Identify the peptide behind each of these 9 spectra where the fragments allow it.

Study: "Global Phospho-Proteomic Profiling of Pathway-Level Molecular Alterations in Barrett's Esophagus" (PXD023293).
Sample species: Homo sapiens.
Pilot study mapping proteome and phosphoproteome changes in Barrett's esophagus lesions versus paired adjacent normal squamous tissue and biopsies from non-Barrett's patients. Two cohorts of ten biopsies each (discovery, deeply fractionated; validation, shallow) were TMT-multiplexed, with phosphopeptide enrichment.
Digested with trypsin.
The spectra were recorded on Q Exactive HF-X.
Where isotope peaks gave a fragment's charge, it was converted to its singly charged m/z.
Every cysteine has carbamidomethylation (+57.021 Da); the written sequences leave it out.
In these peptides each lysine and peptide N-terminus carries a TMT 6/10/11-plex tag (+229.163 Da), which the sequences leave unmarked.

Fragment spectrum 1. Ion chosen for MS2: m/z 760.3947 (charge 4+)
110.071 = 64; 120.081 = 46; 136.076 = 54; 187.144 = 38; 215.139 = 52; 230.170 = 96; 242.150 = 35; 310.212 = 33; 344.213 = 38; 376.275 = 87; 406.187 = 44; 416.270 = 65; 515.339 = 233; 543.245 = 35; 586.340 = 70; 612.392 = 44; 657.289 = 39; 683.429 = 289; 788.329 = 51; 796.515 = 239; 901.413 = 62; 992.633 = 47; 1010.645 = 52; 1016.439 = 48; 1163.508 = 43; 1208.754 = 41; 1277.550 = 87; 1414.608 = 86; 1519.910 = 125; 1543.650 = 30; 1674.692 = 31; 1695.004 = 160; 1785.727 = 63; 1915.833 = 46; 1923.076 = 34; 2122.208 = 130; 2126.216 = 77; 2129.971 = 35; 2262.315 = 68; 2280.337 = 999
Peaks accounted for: 110.071 H immonium | 120.081 F immonium | 187.144 internal IT-28 | 215.139 internal IT | 230.170 cleaved tag | 242.150 internal LQ | 406.187 y3 | 416.270 b2 | 515.339 b3 | 543.245 y4 | 612.392 b4 | 657.289 y5 | 683.429 b5 | 788.329 y6 | 796.515 b6 | 901.413 y7 | 992.633 b8-18 | 1010.645 b8 | 1016.439 y8 | 1163.508 y9 | 1277.550 y10 | 1414.608 y11 | 1543.650 y12 | 1674.692 y13 | 1785.727 y14-17 | 1915.833 y15 | 2129.971 y17
Ranking:
  SVVPALITLLQMEHNFDIMNHACR, almost certain
Chemical formula: C130[13C]4H217N36[15N]O37S3 | Precursor error: -0.2 ppm

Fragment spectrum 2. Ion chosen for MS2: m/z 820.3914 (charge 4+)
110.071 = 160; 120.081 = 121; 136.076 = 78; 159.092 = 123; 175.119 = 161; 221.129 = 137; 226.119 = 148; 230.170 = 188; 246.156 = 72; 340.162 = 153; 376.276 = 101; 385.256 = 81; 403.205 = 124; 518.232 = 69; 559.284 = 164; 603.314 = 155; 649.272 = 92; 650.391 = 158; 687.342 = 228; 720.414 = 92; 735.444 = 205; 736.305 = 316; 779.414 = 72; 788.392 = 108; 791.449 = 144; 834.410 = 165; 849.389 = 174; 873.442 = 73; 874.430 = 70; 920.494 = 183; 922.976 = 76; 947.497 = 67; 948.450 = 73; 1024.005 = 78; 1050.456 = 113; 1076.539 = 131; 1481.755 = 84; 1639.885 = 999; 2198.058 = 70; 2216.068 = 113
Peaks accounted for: 120.081 F immonium | 159.092 W immonium | 175.119 y1 | 226.119 internal GAP | 230.170 cleaved tag | 246.156 y2 | 340.162 internal PQN | 559.284 y5 | 603.314 b4 | 687.342 y7 | 788.392 b6 | 834.410 y8 | 947.497 y9 | 1050.456 b8 | 1076.539 y10
Ranking:
  GCGVGQM[Oxidation]DWTQDLAPQNVELFGAPSEAR, highly likely
Chemical formula: C137[13C]4H217N38[15N]O47S2 | Precursor error: +0.9 ppm

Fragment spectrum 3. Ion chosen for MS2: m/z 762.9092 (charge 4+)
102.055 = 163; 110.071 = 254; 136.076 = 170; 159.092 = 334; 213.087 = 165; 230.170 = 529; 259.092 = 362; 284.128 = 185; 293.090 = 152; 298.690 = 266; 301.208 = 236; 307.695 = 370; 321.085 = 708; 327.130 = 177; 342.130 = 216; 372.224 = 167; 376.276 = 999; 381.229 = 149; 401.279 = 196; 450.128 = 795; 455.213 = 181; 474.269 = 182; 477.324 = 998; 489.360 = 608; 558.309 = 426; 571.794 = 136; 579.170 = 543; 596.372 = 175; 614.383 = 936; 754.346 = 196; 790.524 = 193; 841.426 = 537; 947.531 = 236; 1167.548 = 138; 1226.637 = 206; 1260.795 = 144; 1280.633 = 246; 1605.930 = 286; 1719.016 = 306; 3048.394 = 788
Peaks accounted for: 136.076 Y immonium | 230.170 cleaved tag | 327.130 internal PDN | 376.276 y1 | 489.360 y2 | 558.309 b4 | 790.524 y5 | 841.426 b7 | 1167.548 b10 | 1280.633 b11 | 1605.930 y14
Ranking:
  DGGVPADPDNIYLTTGASDGISTILK, highly likely
Chemical formula: C128[13C]8H220N30[15N]2O46 | Precursor error: +0.3 ppm

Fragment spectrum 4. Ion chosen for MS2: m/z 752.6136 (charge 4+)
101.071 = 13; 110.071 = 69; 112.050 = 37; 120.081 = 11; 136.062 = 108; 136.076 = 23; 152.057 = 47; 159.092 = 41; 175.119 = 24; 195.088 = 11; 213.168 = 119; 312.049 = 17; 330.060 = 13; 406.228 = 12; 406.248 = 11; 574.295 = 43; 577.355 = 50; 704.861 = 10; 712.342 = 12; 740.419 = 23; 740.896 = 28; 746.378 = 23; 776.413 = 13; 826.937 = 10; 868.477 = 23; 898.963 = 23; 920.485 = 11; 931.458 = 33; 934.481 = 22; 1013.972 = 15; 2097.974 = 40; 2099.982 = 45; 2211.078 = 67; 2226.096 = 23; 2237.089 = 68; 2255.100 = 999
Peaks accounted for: 101.071 Q immonium | 110.071 H immonium | 120.081 F immonium | 136.076 Y immonium | 175.119 y1 | 574.295 y6 | 577.355 b3 | 740.419 b4 | 746.378 y8 | 868.477 b5 | 931.458 y10
Ranking:
  SFLYQVSSHEQSESTHGQTAPSTGGR, highly likely
Chemical formula: C124[13C]4H196N37[15N]O46 | Precursor error: -0.6 ppm

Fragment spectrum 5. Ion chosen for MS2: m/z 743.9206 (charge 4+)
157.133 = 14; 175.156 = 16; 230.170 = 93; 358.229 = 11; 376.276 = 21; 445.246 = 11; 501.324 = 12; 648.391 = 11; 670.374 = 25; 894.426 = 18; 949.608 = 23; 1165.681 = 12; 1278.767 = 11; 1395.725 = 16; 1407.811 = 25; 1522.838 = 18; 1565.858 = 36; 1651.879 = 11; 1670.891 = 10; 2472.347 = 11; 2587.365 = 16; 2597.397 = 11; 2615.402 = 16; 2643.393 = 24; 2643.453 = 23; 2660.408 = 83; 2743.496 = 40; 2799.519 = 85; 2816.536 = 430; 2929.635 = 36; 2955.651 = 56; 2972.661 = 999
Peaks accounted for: 230.170 cleaved tag | 376.276 y1 | 501.324 b3 | 648.391 b4 | 949.608 y4 | 1165.681 y6 | 1278.767 y7 | 1407.811 y8 | 1522.838 y9 | 1565.858 b10 | 1651.879 y10 | 2472.347 y15 | 2597.397 b17 | 2972.661 precursor
Ranking:
  TGLFQTSKEDELSESKEK, highly likely
Chemical formula: C119[13C]16H222N26[15N]4O43 | Precursor error: +0.3 ppm

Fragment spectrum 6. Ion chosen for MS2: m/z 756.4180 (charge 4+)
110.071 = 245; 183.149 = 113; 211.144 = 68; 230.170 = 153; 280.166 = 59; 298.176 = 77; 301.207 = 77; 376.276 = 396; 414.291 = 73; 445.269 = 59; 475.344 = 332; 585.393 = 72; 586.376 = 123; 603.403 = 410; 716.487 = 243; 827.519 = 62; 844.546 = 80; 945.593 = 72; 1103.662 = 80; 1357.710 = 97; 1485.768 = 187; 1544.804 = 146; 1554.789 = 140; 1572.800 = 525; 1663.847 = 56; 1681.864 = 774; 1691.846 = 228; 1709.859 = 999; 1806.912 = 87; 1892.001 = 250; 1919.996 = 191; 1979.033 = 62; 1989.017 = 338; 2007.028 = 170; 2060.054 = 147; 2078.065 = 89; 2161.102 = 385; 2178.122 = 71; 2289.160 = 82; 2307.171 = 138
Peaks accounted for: 110.071 H immonium | 183.149 internal PL-28 | 211.144 internal PL | 230.170 cleaved tag | 280.166 internal PLS-18 | 298.176 internal PLS | 301.207 b1 | 376.276 y1 | 414.291 b2 | 475.344 y2 | 585.393 y3-18 | 586.376 y3-17 | 603.403 y3 | 716.487 y4 | 827.519 y5-17 | 844.546 y5 | 945.593 y6 | 1103.662 y8 | 1357.710 b10 | 1485.768 b11 | 1544.804 a12 | 1554.789 b12-18 | 1572.800 b12 | 1681.864 a13 | 1691.846 b13-18 | 1709.859 b13 | 1806.912 b14 | 1892.001 a15 | 1919.996 b15 | 1979.033 a16 | 1989.017 b16-18 | 2007.028 b16 | 2060.054 b17-18 | 2078.065 b17 | 2161.102 b18-18 | 2289.160 b19-18 | 2307.171 b19
Ranking:
  ALCAEADRLQQSHPLSATQIQVK, almost certain
Chemical formula: C124[13C]8H222N36[15N]2O40S | Precursor error: -0.2 ppm

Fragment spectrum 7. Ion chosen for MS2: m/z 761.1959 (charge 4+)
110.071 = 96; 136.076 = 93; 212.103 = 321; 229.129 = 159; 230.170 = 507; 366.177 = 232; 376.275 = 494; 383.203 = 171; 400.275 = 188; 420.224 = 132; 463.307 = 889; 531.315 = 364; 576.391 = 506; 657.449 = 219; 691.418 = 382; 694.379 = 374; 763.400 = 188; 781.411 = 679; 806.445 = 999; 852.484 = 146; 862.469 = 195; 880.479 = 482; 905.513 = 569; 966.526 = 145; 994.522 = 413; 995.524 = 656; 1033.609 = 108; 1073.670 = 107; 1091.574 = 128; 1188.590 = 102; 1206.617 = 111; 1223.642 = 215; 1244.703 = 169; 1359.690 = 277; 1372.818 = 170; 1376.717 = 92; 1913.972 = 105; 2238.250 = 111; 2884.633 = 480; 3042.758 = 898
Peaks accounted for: 230.170 cleaved tag | 376.275 y1 | 657.449 y4 | 1073.670 b6 | 1372.818 b9 | 2238.250 b14
Ranking:
  SGTKQLLADFSCNKFPAIK, highly likely
Chemical formula: C127[13C]16H233N29[15N]4O36S | Precursor error: -0.3 ppm

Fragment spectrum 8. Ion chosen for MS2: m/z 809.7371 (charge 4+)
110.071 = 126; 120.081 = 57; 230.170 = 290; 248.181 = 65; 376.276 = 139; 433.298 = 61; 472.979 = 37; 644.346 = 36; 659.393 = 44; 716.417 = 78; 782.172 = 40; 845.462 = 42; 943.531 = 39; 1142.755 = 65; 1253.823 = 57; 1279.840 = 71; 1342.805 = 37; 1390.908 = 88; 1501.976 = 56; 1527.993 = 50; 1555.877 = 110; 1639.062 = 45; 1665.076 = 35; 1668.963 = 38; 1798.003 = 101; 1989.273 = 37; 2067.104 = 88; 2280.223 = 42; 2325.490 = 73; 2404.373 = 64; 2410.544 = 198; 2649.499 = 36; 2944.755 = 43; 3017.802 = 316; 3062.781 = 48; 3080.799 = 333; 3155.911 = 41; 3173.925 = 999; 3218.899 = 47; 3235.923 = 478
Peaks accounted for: 120.081 F immonium | 230.170 cleaved tag | 376.276 y1 | 644.346 b4 | 716.417 b13^3+ | 2404.373 b15 | 3235.923 precursor
Ranking:
  DVEALKQEASFLKEQMILVK, about even

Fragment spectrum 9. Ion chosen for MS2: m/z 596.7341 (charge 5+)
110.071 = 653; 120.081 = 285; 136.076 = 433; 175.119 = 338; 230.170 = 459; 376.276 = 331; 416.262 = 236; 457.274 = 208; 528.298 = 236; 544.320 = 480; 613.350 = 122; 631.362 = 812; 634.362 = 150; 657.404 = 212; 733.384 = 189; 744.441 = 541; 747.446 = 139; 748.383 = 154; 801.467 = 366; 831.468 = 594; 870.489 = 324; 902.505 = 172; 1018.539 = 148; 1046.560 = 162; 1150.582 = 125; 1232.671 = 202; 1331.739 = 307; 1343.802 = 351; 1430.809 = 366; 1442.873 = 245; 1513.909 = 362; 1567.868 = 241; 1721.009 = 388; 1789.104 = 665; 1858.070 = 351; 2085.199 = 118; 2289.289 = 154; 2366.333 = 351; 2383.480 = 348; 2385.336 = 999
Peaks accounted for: 110.071 H immonium | 120.081 F immonium | 136.076 Y immonium | 175.119 y1 | 230.170 cleaved tag | 528.298 b4 | 748.383 b6 | 1721.009 y11 | 1858.070 y12 | 2085.199 y14 | 2289.289 y16
Ranking:
  GPSGYGFNLHSDKSKPGQFIR, highly likely
Chemical formula: C127[13C]12H214N33[15N]3O36 | Precursor error: +0.2 ppm